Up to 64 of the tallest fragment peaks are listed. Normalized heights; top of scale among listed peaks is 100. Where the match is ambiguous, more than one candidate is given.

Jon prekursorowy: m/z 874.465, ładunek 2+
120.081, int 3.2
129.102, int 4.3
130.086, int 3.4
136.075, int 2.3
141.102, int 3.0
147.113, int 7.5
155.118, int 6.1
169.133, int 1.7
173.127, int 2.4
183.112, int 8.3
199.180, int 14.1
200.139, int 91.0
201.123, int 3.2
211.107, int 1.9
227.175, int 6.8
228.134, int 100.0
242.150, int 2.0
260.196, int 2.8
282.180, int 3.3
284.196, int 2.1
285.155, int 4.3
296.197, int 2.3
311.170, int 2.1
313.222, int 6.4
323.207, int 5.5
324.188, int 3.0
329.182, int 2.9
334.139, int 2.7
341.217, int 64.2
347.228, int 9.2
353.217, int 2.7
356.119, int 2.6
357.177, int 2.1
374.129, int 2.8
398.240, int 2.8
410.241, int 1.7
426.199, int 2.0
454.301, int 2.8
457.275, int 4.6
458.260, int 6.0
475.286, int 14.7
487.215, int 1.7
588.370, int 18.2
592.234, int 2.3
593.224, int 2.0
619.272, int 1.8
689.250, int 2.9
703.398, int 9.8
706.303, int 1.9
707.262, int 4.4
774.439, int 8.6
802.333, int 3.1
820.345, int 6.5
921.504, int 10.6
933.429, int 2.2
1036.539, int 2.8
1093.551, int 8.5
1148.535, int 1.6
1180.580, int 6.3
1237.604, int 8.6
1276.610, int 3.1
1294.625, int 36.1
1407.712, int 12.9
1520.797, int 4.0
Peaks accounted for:
  147.113 y1+ +K
  260.196 y2+ +I
  347.228 y3+ +S
  475.286 y4+ +Q
  588.370 y5+ +I
  703.398 y6+ +D
  774.439 y7+ +A
  921.504 y8+ +F
  1036.539 y9+ +D
  1093.551 y10+ +G
  1180.580 y11+ +S
  1237.604 y12+ +G
  1294.625 y13+ +G
  1407.712 y14+ +L
  1520.797 y15+ +L
  228.134 b2+ +NI
  341.217 b3+ +L
  454.301 b4+ +L
  129.102 y1-H2O+
  130.086 y1-NH3+
  457.275 y4-H2O+
  458.260 y4-NH3+
  1276.610 y13-H2O+
  211.107 b2-NH3+
  323.207 b3-H2O+
  324.188 b3-NH3+
  200.139 a2+
  313.222 a3+
  173.127 int(SI-CO)
  183.112 int(SI-H2O)
  199.180 int(IL-CO)
  201.123 int(SI)
  227.175 int(IL)
  242.150 int(IQ)
  284.196 int(LLG)
  311.170 int(IQS-H2O)
  329.182 int(IQS)
  334.139 int(DFA)
  357.177 int(DIQ)
  120.081 imm. F
Leading candidate: NILLGGSGDFADIQSIK
Probability correct: 0.99
Other candidates: nothing close
Modifications: none | Elemental formula: C77H126N20O26 | Theoretical neutral mass: 1746.9152 Da | Matched intensity: 88% | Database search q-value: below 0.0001 | Source protein: Proteasome subunit beta type-4 (Prosbeta7, Q9VNA5) | Organism: Drosophila melanogaster | Residues whose order the peaks leave open: N1-I2

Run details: Organism: Drosophila melanogaster. The protein sample was treated with trypsin for digestion. Acquired on Q Exactive with HCD.